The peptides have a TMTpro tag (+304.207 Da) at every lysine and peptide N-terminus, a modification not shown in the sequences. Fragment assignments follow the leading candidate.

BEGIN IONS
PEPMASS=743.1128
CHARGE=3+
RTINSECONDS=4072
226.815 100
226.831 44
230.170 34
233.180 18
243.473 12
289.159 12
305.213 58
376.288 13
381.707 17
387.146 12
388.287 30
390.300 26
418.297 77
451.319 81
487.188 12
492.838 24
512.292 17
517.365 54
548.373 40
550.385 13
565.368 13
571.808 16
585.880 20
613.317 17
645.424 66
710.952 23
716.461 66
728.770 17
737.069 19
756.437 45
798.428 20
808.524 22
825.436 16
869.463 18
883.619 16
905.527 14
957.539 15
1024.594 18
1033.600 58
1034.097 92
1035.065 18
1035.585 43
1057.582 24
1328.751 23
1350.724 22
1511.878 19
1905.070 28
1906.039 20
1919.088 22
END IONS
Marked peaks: y1 451.32; y2 883.62; y3^2+ 492.84; y4^2+ 585.88; y7 1511.88; y7^2+ 756.44; y10^2+ 905.53; b1 418.30; b2 517.37; b3 645.42; b4 716.46; b7 1057.58; a1 390.30; cleaved tag 305.21
Interpretation: LVQAPEDWTKK [99%]
Mods: only the fixed ones | Calculated mass: 2226.3194 Da | Error: -1.3 ppm | Share of listed intensity explained: 39% | Bond coverage: 8 of 10 | Source protein: Uncharacterized protein (Bd1199, Q6MNP4) | Residues the ladder does not order: P5-D7

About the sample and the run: Taxon: Bdellovibrio bacteriovorus HD100. Sample conditions: strain: HD100 and K-12 MG1655; material: cell pellet; genotype: wild type; medium: Ca/HEPES buffer. The sample was digested using trypsin. The instrument in this experiment was Orbitrap Fusion Lumos.